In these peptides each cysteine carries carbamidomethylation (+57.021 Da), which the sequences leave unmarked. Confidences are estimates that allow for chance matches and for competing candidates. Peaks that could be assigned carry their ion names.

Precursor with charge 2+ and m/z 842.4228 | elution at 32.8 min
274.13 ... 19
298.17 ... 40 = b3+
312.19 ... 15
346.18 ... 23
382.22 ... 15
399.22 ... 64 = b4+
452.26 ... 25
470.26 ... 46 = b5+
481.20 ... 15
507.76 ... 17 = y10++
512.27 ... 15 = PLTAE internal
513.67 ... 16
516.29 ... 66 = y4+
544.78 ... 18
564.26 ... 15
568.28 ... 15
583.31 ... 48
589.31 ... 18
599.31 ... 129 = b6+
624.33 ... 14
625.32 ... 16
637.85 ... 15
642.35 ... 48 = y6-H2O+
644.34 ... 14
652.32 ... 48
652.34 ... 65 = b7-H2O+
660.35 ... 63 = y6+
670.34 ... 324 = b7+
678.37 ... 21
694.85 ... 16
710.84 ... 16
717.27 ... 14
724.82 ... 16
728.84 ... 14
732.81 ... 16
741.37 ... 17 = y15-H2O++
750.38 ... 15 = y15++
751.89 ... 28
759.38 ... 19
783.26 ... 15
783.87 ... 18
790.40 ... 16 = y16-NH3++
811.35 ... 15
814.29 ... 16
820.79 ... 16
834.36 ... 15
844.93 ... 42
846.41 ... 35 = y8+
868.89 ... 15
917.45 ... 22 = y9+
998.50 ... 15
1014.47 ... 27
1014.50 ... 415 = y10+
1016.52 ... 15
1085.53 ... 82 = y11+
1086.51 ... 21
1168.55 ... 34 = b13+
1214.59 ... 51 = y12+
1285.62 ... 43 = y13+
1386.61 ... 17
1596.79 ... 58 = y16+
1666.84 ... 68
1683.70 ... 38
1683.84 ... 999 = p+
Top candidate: SPLTAEAPAGEGSPMLR (very high)
Modifications: none | Precursor error: +0.8 ppm | Bonds covered: 11 of 16 | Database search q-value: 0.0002 | Protein: DUF4167 domain-containing protein (CCNA_00920, A0A0H3C6N5) | Residues: 285-301 | Taxon: Caulobacter vibrioides | Observed mass: 1682.831 Da | Termini: one end was not made by the enzyme

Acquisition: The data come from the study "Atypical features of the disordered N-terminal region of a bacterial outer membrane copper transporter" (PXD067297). Species of origin: Caulobacter vibrioides NA1000. Sample conditions: strain: NA1000; medium: PYE. The enzyme used for digestion was trypsin. The instrument used was timsTOF Pro.